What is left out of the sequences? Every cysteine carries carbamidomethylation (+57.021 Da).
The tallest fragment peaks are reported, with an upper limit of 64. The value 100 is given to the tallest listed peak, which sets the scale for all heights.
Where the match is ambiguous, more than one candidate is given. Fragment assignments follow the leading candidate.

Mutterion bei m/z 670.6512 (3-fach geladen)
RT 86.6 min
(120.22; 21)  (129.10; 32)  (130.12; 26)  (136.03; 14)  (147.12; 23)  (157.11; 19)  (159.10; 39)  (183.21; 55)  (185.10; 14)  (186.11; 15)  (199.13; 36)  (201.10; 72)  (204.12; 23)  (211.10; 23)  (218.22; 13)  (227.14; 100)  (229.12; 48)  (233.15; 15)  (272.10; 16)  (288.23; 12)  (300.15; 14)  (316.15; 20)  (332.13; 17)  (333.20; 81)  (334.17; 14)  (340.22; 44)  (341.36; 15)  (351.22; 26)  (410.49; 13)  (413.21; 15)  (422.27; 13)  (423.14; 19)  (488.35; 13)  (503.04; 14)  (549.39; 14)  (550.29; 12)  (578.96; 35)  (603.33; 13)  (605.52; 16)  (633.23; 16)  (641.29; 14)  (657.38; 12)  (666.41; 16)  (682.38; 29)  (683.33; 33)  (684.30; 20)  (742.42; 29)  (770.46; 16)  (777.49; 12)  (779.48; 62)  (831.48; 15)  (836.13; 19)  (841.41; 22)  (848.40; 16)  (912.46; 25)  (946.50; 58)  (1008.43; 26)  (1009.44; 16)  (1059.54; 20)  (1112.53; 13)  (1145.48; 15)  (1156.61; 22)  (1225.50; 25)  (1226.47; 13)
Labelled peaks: y1-H2O at 129.10 | y1 at 147.12 | imm W at 159.10 | a2 at 183.21 | b2 at 211.10 | b4^2 at 227.14 | y2-NH3 at 316.15 | y2 at 333.20 | b3 at 340.22 | y4 at 549.39 | y15^3 at 633.23 | y10^2 at 666.41 | y12-H2O^2 at 770.46 | y12^2 at 779.48 | y13^2 at 836.13 | y8 at 1008.43 | y8 iso1 at 1009.44 | y9 at 1145.48
Sequences that fit:
  IPEIPEWHSGEWTDWK - secure, 99%
Elemental formula: C95H128N22O27; Mass error: -0.1 ppm; Share of listed intensity explained: 39%; Bonds covered: 10 of 15; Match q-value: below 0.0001; Source protein: 3-ketosteroid-9-alpha-monooxygenase, oxygenase component (kshA, A0R4R3); Location: 141-156; Observed mass: 2008.932 Da

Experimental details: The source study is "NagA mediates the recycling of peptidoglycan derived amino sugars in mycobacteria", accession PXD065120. Taxon: Mycolicibacterium smegmatis. Recorded for this sample: material: whole cells; medium: Middlebrook 7H9; time: mid-exponential phase (OD600 0.8); genotype: nagA deletion mutant. Proteolysis was carried out with trypsin. The spectra were recorded on Orbitrap Fusion. MS2 resolution: low (0.5 m/z tolerance).